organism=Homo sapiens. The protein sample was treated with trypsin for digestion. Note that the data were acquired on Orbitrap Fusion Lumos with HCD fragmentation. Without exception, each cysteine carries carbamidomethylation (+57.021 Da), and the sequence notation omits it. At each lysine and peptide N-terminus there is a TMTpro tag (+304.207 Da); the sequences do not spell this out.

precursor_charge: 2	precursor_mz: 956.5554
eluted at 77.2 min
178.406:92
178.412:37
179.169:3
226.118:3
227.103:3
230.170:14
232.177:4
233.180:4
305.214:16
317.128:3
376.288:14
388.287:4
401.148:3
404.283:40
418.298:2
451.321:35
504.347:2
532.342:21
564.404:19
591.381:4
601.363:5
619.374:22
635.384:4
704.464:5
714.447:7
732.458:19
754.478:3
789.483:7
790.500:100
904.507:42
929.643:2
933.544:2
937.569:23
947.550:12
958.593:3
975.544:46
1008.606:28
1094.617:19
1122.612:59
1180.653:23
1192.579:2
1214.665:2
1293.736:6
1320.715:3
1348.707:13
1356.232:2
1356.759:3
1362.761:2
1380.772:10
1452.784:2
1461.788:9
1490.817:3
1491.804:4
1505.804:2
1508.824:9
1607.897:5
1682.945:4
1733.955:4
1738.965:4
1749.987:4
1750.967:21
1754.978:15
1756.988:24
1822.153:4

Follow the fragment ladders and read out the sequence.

The neutral mass of the precursor (m/z 956.5554, 2+) is 1911.096 Da.

y ladder as read from the C-terminus, with water plus a proton (19.018) as the base:
y1 451.321: +432.303 = K(+304.21)
y2 564.404: +113.083 = L/I
y4 790.500: +226.096 = a mass that would fit E + P
y5 937.569: +147.069 = F
y6 1008.606: +71.037 = A
y8 1180.653: +172.047 = a mass that would fit D + G
y9 1293.736: +113.083 = L/I
y10 1380.772: +87.036 = S
y11 1508.824: +128.052 = Q
From the end of the y ladder to the whole peptide (MH+): 403.28 = V with the terminal +304.21

Reading the b ions from the N-terminus, with a proton (1.007) as the start:
b1 404.283: +403.276 = V with the terminal +304.21
b2 532.342: +128.059 = Q
b3 619.374: +87.032 = S
b4 732.458: +113.084 = L/I
b5 789.483: +57.025 = G
b6 904.507: +115.024 = D
b7 975.544: +71.037 = A
b8 1122.612: +147.068 = F
b10 1348.707: +226.095 = a mass that would fit E + P
b11 1461.788: +113.081 = L/I
From: last b ion; to: whole peptide (MH+ - H2O); difference: 432.30 = K(+304.21)

Putting the steps together: VQSLGDAF[226.095 Da]LK. This is not a full sequence. Any L could be I.

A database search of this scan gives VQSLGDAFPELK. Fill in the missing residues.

226.095 = PE (calculated 226.095)
Whole peptide: calculated 1911.096 Da, measured 1911.096.

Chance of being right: 99%
Fragment annotation: 790.50 y_4, 1122.61 b_8, 975.54 b_7, 904.51 b_6, 404.28 b_1, 451.32 y_1, 1008.61 y_6, 1180.65 y_8, 937.57 y_5, 619.37 b_3, 532.34 b_2, 564.40 y_2, 732.46 b_4, 1094.62 a_8, 305.21 whole tag, 376.29 a_1, 1348.71 b_10, 947.55 p-H2O^2+, 1380.77 y_10, 1508.82 y_11, 1461.79 b_11, 789.48 b_5, 714.45 b_4-H2O, 1293.74 y_9, 704.46 a_4, 601.36 b_3-H2O, 1491.80 y_11-NH3, 591.38 a_3, 227.10 int(PE), 1490.82 y_11-H2O, 1320.72 a_10, 504.35 a_2, 1362.76 y_10-H2O